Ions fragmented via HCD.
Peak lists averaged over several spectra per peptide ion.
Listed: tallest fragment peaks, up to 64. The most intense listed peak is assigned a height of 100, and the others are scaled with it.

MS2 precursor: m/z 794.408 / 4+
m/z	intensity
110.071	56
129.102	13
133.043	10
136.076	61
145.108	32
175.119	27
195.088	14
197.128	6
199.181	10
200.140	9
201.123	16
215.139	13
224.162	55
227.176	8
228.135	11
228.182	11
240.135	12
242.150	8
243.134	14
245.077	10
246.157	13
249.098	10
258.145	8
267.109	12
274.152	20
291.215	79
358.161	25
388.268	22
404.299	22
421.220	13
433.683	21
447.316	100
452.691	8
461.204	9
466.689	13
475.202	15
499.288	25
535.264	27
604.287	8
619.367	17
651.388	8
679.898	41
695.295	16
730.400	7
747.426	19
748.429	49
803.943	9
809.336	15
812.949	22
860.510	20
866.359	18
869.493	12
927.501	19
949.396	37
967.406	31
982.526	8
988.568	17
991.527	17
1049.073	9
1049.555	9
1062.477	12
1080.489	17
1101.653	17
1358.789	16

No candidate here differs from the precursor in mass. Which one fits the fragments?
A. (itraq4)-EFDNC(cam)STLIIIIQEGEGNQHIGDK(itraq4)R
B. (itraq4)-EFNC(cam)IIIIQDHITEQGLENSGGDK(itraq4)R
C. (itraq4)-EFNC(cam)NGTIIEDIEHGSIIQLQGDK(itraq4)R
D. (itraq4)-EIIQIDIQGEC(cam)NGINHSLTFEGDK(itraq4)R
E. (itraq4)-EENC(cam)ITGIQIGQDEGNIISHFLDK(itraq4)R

C, that is, (itraq4)-EFNC(cam)NGTIIEDIEHGSIIQLQGDK(itraq4)R.

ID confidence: 99%
Fragment assignments: 110.071 is Imm-H, 133.043 is Imm-C(cam), 145.108 is cleaved tag, 175.119 is y1, 195.088 is internal HG, 197.128 is internal TI-H2O, 199.181 is internal II-CO, 201.123 is internal SI, 215.139 is internal TI, 224.162 is y2^2, 227.176 is internal II, 240.135 is internal GSI-H2O, 242.150 is internal IQ, 243.134 is internal IE, 245.077 is internal ED, 246.157 is a1, 249.098 is internal EH-H2O, 258.145 is internal GSI, 267.109 is internal EH, 274.152 is b1, 358.161 is internal IED, 421.220 is b2, 447.316 is y2, 499.288 is y12^3, 535.264 is b3, 619.367 is y4, 651.388 is y10^2, 679.898 is y11^2, 695.295 is b4, 730.400 is y5-NH3, 747.426 is y5, 748.429 is y12^2, 803.943 is y13-H2O^2, 809.336 is b5, 812.949 is y13^2, 860.510 is y6, 866.359 is b6, 869.493 is y14^2, 949.396 is b7-H2O, 967.406 is b7, 982.526 is y16-H2O^2, 988.568 is y7, 991.527 is y16^2, 1062.477 is b8-H2O, 1080.489 is b8, 1101.653 is y8, 1358.789 is y11